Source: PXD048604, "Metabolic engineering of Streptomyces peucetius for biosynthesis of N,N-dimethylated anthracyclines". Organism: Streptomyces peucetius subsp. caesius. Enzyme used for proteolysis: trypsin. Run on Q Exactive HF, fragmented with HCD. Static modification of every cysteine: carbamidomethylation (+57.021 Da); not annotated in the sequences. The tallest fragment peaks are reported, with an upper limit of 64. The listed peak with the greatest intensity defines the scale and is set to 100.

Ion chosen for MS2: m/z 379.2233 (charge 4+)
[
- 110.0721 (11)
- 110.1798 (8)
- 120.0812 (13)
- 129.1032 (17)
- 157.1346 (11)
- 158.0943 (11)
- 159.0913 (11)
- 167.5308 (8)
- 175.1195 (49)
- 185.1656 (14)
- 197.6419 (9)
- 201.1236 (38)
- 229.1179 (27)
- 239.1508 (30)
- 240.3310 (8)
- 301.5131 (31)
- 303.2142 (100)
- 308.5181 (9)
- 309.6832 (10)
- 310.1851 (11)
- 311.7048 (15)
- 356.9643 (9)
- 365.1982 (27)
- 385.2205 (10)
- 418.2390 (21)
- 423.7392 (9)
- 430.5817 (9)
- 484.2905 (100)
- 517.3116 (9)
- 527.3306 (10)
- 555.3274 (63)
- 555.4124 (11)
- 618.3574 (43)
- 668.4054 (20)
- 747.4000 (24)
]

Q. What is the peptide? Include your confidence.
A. VRLDALVETVDKR
Posterior probability: 99%

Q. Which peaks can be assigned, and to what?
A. y1-NH3 158.0943; y1 175.1195; int(TV) 201.1236; int(LD) 229.1179; b2-NH3 239.1508; y2 303.2142; y5^2 309.6832; y6-H2O^2 365.1982; int(RLD) 385.2205; y3 418.2390; y7^2 423.7392; b4 484.2905; y4 517.3116; a5 527.3306; b5 555.3274; y5 618.3574; b6 668.4054; y6 747.4000

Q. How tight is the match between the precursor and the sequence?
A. theoretical_mz=379.2229; error=+1.1 ppm.